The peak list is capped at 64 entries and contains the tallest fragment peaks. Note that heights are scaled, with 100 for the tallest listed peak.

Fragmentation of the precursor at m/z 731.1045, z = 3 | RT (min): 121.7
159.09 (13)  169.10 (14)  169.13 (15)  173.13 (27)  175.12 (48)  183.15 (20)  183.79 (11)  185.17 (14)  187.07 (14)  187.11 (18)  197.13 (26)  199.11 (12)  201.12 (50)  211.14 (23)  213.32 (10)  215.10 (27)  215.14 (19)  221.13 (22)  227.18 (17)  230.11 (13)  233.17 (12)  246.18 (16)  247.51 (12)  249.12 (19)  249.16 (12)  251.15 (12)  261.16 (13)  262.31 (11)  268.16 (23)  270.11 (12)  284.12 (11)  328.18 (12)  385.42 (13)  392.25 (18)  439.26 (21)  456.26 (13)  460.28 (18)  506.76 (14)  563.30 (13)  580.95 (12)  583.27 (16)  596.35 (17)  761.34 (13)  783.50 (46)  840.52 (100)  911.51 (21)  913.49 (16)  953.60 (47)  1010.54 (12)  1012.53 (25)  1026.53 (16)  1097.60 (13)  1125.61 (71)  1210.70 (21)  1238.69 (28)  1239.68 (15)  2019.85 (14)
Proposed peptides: {"VDC[Carbamidomethyl]TALRPVLILGPLLDVVK": "90%"}
PTMs: carbamidomethylation on C3 | Molecular formula: C100H175N25O27S | Precursor mass error: +4.9 ppm | Share of listed intensity explained: 46% | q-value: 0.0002 | Source protein: Disks large homolog 5 (DLG5, Q8TDM6) | Taxon: Homo sapiens | Measured neutral mass: 2190.292 Da | Order not fixed by the main ion series: V1-D2, C3-V9, P14-L16, V19-K20
Assigned peaks: 840.52 = y8 | 1125.61 = b10 | 953.60 = y9 | 783.50 = y7 | 1238.69 = b11 | 215.10 = b2 | 173.13 = y3^2+ | 1012.53 = b9 | 268.16 = int. LGP | 1210.70 = a11 | 439.26 = int. PLLD | 392.25 = y7^2+ | 187.11 = a2 | 460.28 = y4 | 246.18 = y2 | 506.76 = b9^2+ | 563.30 = b10^2+ | 328.18 = int. LDV

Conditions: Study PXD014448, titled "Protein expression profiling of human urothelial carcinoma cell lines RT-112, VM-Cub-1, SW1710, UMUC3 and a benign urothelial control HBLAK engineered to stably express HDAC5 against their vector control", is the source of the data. The material is from Homo sapiens. Experimental condition: strain: HBLAK; material: cultured cells; genotype: empty vector control; health: benign urothelial; medium: CnT-Prime epithelial culture medium. The sample was digested using trypsin. Data were collected with HCD fragmentation on Q Exactive.